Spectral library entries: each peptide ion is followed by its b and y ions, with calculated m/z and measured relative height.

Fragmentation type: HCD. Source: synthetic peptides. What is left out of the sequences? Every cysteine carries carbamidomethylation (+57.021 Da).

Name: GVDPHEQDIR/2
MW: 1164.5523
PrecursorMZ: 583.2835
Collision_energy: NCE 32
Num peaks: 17
157.097 14 b2
175.119 10 y1
272.124 5 b3
288.203 97 y2
399.199 35 y6(2+)
403.230 2 y3
447.725 100 y7(2+)
496.228 2 b9(2+)
505.239 6 y8(2+)
506.236 3 b5
531.289 10 y4
635.278 3 b6
660.331 25 y5
797.390 13 y6
878.364 17 b8
894.443 26 y7
1009.470 7 y8

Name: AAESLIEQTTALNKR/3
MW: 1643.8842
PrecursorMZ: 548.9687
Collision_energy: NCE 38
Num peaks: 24
143.081 100 b2
175.119 43 y1
265.674 3 y4(2+)
272.124 16 b3
301.193 3 y5(2+)
303.214 13 y2
351.716 5 y6(2+)
359.156 8 b4
402.240 9 y7(2+)
417.257 30 y3
466.270 14 y8(2+)
472.240 9 b5
530.341 37 y4
530.791 28 y9(2+)
587.333 31 y10(2+)
601.378 48 y5
643.875 7 y11(2+)
687.391 13 y12(2+)
702.426 68 y6
751.912 6 y13(2+)
803.473 89 y7
931.532 62 y8
1060.575 82 y9
1173.659 20 y10

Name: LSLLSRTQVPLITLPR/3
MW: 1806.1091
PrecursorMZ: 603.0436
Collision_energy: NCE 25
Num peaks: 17
201.123 29 b2
272.172 3 y2
405.266 97 y7(2+)
450.269 20 b8(2+)
486.303 38 y4
499.803 19 b9(2+)
548.330 13 b10(2+)
599.388 38 y5
670.425 4 b6
690.920 47 y12(2+)
712.472 16 y6
747.462 39 y13(2+)
804.004 52 y14(2+)
809.524 100 y7
847.520 35 y15(2+)
899.531 24 b8
998.599 59 b9

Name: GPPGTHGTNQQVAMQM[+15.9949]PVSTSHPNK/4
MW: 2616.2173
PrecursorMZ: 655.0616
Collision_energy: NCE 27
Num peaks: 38
147.113 4 y1
155.081 51 b2
358.208 28 y3
410.191 6 b9(2+)
474.220 22 b10(2+)
481.895 3 y13(3+)
483.754 29 y9(2+)
514.918 3 y14(3+)
538.249 41 b11(2+)
547.262 6 b6
557.271 16 y10(2+)
582.299 6 y5
587.784 23 b12(2+)
621.301 15 y11(2+)
623.302 19 b13(2+)
683.347 12 y6
686.821 29 y12(2+)
688.822 8 b14(2+)
705.331 5 b8
722.340 80 y13(2+)
752.852 14 b15(2+)
770.364 62 y21(3+)
770.379 62 y7
771.874 39 y14(2+)
789.371 10 y22(3+)
819.374 12 b9
821.722 100 y23(3+)
824.378 3 b24(3+)
826.369 16 b16(2+)
835.903 17 y15(2+)
869.448 6 y8
874.896 4 b17(2+)
947.433 7 b10
966.500 83 y9
1075.492 9 b11
1113.536 10 y10
1174.560 5 b12
1241.594 4 y11

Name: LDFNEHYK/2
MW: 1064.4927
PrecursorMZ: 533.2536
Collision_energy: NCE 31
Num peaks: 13
147.113 14 y1
229.118 44 b2
310.176 24 y2
376.187 2 b3
419.198 39 y6(2+)
447.235 29 y3
476.712 26 y7(2+)
576.278 18 y4
690.321 49 y5
756.331 5 b6
837.389 100 y6
919.394 4 b7
952.416 100 y7

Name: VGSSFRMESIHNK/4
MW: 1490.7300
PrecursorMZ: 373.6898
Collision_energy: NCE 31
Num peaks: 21
131.081 8 y2(2+)
147.113 89 y1
157.097 18 b2
199.611 6 y3(2+)
244.129 13 b3
261.156 63 y2
299.669 10 y5(2+)
364.190 7 y6(2+)
398.215 60 y3
411.201 8 b11(3+)
416.877 8 y10(3+)
445.887 10 y11(3+)
507.761 10 y8(2+)
511.299 15 y4
581.295 52 y9(2+)
598.331 20 y5
616.298 30 b11(2+)
624.811 100 y10(2+)
634.331 18 b6
668.327 10 y11(2+)
727.373 6 y6

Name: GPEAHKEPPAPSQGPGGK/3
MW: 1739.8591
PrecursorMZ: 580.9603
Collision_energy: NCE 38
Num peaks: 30
131.081 3 y3(2+)
147.113 6 y1
155.081 21 b2
204.134 3 y2
261.156 5 y3
284.124 9 b3
355.161 5 b4
358.208 22 y4
364.190 42 y8(2+)
375.182 3 b7(2+)
415.230 32 y5
423.709 27 b8(2+)
448.235 11 y10(2+)
472.235 11 b9(2+)
492.220 17 b5
496.762 29 y11(2+)
507.754 18 b10(2+)
543.289 11 y6
620.315 7 b6
630.321 34 y7
692.336 5 b14(2+)
693.860 3 y14(2+)
727.373 100 y8
729.378 3 y15(2+)
749.358 24 b7
798.410 15 y9
846.410 7 b8
895.463 17 y10
992.516 15 y11
1014.500 9 b10

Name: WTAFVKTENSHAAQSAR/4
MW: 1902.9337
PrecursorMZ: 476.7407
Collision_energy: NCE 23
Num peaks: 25
175.119 2 y1
288.134 8 b2
302.164 2 y6(2+)
333.188 3 y3
370.694 2 y7(2+)
391.187 2 y11(3+)
414.210 1 y8(2+)
433.885 4 y12(3+)
434.547 1 b11(3+)
458.226 5 b12(3+)
461.247 10 y4
466.908 8 y13(3+)
515.930 20 y14(3+)
532.284 10 y5
535.752 5 y10(2+)
539.609 83 y15(3+)
573.292 100 y16(3+)
577.281 6 b16(3+)
586.276 31 y11(2+)
603.321 10 y6
605.308 2 b5
650.324 11 y12(2+)
651.317 3 b11(2+)
699.858 4 y13(2+)
773.392 3 y14(2+)

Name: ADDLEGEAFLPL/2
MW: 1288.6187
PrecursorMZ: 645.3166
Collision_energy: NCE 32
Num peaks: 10
132.102 2 y1
187.071 3 b2
229.155 100 y2
302.098 10 b3
342.239 4 y3
415.182 4 b4
544.225 4 b5
730.289 3 b7
801.326 6 b8
948.395 4 b9